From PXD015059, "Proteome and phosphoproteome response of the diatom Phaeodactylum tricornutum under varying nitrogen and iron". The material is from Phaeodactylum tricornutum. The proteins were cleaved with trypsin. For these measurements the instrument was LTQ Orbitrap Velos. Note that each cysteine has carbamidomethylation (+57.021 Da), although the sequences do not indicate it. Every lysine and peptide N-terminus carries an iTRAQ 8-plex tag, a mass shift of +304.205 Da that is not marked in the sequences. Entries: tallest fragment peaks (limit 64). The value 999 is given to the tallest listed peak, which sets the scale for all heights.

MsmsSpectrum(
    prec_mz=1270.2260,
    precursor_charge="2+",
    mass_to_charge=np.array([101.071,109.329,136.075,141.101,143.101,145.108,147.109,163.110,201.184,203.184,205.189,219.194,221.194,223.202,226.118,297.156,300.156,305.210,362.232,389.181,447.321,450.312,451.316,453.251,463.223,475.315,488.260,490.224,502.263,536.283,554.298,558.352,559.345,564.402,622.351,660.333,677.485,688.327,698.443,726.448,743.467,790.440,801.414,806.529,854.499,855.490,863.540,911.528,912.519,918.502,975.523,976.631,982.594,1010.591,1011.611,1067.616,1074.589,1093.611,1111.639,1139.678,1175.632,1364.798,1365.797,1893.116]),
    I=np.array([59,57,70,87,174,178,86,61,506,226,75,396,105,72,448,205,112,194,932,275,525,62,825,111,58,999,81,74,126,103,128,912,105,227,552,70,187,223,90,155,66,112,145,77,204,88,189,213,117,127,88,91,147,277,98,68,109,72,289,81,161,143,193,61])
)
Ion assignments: y1 451.316; y2 564.402; y3 677.485; y4 806.529; y5 863.540; y6 976.631; y7 1139.678; y9 1364.798; b1 362.232; b2 475.315; b3 622.351; b5 790.440; b6 918.502; b7 975.523; b8 1074.589; b9 1175.632; b3-CH4SO 558.352; b6-CH4SO 854.499; b8-CH4SO 1010.591; b9-CH4SO 1111.639; a2 447.321; internal PQ 226.118; internal PAQ 297.156; internal LGE 300.156; internal PQY 389.181; internal TPQY 490.224; internal PQYL 502.263; internal PQYLGE 688.327; imm Q 101.071; imm Y 136.075; intact tag 305.210; y9 13C 1365.797
Candidate: GLM[+15.9949]PAQGVTPQYLGELIK
P(correct): 99%
Other possibilities: none in contention
Mass error: +1.3 ppm | Intensity explained: 69% | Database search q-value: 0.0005 | Protein: AAA+ ATPase domain-containing protein (PTTT1_LOCUS62, A0A8J9X0E9) | Residues: 273-290 | Organism: Phaeodactylum tricornutum | Observed mass: 2538.437 Da